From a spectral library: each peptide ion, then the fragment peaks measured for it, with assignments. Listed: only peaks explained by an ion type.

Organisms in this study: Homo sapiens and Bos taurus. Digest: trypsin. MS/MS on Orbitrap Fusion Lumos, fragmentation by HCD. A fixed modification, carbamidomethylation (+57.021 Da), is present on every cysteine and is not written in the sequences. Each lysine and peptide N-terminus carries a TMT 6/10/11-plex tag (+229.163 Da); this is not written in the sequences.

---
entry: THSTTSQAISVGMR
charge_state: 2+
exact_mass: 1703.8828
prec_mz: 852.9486
x: [110.071, 175.119, 230.170, 331.218, 363.180, 431.235, 468.276, 555.308, 843.941, 1043.538, 1049.541, 1237.623]
i: [240, 328, 999, 522, 218, 188, 336, 316, 215, 212, 176, 547]
annotation: ["imm(H)", "y1+", "whole tag", "b1+", "y3+", "y8++", "b2+", "b3+", "parent-H2O++", "b8+", "y10+", "y12+"]
Estimated probability: 99%

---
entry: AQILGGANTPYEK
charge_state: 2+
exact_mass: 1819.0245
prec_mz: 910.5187
x: [136.076, 216.097, 230.170, 273.212, 301.207, 376.276, 401.271, 429.266, 505.319, 514.356, 542.351, 655.435, 712.457, 765.436, 769.479, 840.516, 866.483, 902.009, 926.565, 954.559, 980.520, 1037.599, 1051.562, 1055.608, 1148.579, 1165.608, 1278.689, 1391.777, 1444.775]
i: [53, 42, 999, 93, 260, 391, 143, 632, 160, 226, 435, 253, 144, 551, 146, 77, 92, 36, 44, 172, 33, 59, 48, 122, 53, 186, 130, 56, 37]
annotation: ["imm(Y)", "int NT", "whole tag", "a1+", "b1+", "y1+", "a2+", "b2+", "y2+", "a3+", "b3+", "b4+", "b5+", "y4+", "b6+", "b7+", "y5+", "parent-NH3++", "a8+", "b8+", "y6+", "b9-H2O+", "y7+", "b9+", "y9-NH3+", "y9+", "y10+", "y11+", "b12+"]
Estimated probability: 99%